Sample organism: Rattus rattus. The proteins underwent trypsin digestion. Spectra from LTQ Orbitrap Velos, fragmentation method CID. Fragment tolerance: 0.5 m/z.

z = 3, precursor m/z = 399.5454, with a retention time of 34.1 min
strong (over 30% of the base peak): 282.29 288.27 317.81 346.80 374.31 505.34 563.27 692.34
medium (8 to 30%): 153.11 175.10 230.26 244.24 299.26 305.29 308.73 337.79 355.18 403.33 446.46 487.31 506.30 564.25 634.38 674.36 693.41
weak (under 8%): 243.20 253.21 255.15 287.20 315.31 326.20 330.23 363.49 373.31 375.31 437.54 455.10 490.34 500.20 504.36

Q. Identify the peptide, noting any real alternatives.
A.
* [iTRAQ8plex]-SIEC[Carbamidomethyl]DIR, high, 99%

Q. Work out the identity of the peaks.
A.
563.27 y4
505.34 b2
692.34 y5
317.81 b3(2+)
346.80 y5(2+)
288.27 y2
282.29 y4(2+)
337.79 y5-H2O(2+)
403.33 y3 or y6(2+)
564.25 y4 13C
487.31 b2-H2O
634.38 b3
175.10 y1
693.41 y5 13C
506.30 b2 13C
446.46 b5-H2O(2+)

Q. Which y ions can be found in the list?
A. y1, y2, y4 and y5.

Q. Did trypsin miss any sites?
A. No, none.